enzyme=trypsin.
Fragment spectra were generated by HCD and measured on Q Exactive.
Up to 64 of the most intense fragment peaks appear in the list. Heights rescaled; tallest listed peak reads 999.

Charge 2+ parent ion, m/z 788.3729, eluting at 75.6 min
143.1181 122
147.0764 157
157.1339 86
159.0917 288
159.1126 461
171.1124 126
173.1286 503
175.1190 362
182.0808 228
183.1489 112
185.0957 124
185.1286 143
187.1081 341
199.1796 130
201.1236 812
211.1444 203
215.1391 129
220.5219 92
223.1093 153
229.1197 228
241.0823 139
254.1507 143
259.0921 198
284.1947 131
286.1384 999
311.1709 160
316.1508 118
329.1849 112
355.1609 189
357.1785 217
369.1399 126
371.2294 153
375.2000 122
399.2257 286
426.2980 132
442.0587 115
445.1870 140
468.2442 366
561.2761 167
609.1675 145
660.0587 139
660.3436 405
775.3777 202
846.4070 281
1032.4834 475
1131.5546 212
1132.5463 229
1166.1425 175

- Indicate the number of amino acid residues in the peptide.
  The peptide is 13 residues long.

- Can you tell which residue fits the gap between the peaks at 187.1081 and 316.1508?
  Observed difference: 129.0427. Matching residue: glutamate (E). Residue mass: 129.0426.

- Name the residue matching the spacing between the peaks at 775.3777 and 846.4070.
  Observed difference: 71.0293. Matching residue: alanine (A). Residue mass: 71.0371.

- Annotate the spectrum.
  175.1190 → y1 +R
375.2000 → y3 +AE
561.2761 → y4 +W
660.3436 → y5 +V
775.3777 → y6 +D
846.4070 → y7 +A
1032.4834 → y8 +W
1131.5546 → y9 +V
187.1081 → b2 +SV
316.1508 → b3 +E
445.1870 → b4 +E
159.1126 → a2
286.1384 → ADV internal
159.0917 → Imm-W

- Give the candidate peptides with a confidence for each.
  SVEEVWADVWAER [99%]